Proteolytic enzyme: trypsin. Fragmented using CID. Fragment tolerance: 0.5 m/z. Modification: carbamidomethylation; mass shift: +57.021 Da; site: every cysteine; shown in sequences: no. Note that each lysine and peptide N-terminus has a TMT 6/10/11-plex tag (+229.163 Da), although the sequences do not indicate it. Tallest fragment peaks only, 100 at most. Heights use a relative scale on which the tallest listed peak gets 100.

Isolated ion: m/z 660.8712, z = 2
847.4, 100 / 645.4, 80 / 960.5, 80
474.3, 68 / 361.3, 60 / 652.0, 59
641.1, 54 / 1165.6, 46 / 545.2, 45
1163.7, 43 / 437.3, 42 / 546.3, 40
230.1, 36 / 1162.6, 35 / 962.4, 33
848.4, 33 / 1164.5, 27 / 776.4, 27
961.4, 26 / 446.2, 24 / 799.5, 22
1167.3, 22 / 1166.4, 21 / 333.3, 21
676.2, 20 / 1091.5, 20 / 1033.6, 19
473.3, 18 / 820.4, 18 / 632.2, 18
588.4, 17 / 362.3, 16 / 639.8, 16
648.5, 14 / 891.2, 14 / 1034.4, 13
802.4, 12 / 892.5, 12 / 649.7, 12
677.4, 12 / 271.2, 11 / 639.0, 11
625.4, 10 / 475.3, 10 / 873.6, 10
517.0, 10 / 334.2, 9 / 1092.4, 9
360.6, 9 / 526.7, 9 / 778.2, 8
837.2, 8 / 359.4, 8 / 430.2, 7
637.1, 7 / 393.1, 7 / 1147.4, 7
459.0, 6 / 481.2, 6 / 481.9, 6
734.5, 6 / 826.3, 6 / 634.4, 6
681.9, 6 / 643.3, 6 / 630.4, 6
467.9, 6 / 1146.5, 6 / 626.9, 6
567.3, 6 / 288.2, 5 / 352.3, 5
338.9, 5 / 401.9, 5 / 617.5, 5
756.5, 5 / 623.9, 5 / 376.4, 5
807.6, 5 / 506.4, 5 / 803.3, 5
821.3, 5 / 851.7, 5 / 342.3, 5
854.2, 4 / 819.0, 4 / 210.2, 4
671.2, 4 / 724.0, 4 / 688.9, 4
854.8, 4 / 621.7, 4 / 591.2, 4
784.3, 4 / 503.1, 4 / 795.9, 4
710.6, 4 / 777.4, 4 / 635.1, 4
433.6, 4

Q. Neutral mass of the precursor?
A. 1319.728 Da, which is the difference m/z − 1.00728 multiplied by 2.

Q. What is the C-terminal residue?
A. It is arginine (R).

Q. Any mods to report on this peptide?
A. No reportable modification.

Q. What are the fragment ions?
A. 271.2 is y2-NH3, 288.2 is y2, 333.3 is a1, 359.4 is y3, 361.3 is b1, 362.3 is b1 isotope, 430.2 is y4, 446.2 is a2, 474.3 is b2, 475.3 is b2 isotope, 545.2 is b3, 588.4 is y6, 645.4 is y7, 652.0 is p-H2O(2+), 676.2 is b4, 776.4 is y8, 777.4 is y8 isotope, 802.4 is b6-H2O, 803.3 is b6-H2O isotope, 820.4 is b6, 821.3 is b6 isotope, 847.4 is y9, 848.4 is y9 isotope, 960.5 is y10, 961.4 is y10 isotope, 962.4 is b8, 1033.6 is b9, 1034.4 is b9 isotope, 1146.5 is b10

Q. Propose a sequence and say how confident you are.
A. MIAMGSAAALR (0.99)

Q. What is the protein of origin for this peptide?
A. Adenomatous polyposis coli protein 2 (APC2, O95996), residues 682 to 692; the same sequence is also encoded elsewhere (other genes: 1).

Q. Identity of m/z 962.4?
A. The peak at m/z 962.4 is the ion b8, which here means the first 8 residues (MIAMGSAA), charge 1+.

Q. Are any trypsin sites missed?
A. No, none.